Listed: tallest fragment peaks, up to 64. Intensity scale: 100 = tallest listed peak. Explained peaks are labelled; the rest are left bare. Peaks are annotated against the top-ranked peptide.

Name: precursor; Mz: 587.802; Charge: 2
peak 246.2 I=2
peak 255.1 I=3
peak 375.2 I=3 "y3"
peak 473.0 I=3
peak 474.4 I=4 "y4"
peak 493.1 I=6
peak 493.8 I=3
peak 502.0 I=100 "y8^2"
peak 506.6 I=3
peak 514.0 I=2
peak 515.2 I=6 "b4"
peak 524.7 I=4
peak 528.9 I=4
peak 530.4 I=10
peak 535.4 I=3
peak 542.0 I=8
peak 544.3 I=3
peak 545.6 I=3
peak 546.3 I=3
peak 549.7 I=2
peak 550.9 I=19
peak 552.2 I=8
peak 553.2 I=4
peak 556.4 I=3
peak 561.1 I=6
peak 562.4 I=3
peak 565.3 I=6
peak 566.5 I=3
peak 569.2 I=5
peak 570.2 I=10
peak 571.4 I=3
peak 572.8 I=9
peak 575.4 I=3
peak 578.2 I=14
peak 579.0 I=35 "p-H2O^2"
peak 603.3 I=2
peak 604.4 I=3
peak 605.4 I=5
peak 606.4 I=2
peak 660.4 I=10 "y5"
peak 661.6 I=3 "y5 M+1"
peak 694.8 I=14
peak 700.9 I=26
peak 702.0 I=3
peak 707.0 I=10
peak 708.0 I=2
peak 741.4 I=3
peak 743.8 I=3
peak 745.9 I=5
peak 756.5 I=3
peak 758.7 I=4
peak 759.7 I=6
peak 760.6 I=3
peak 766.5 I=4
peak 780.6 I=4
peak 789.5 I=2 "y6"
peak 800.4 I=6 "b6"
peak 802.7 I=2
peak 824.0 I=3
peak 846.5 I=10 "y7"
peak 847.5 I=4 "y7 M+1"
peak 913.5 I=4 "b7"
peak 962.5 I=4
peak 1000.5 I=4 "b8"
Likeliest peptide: D(+57.02)RGEWVISR
Match probability: 0.35
Alternatives: (+57.02)-DRGEWVISR, 0.25; DRGE(+57.02)WVISR, 0.05; something else, 0.35
Neutral mass: 1173.589 Da

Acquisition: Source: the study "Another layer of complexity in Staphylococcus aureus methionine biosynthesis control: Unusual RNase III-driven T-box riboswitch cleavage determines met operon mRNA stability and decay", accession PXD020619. The sample was obtained from Staphylococcus aureus subsp. aureus str. Newman. Sample details: strain: Newman; material: cells; medium: chemically defined medium without methionine; treatment: methionine addition after methionine deprivation; dose: 10 mM methionine; time: 240 min after methionine addition; method: Orbitrap Elite, label-free. The sample was digested using trypsin. The fragmentation method was CID. Fragments were measured at unit resolution, so match them within 0.5 m/z.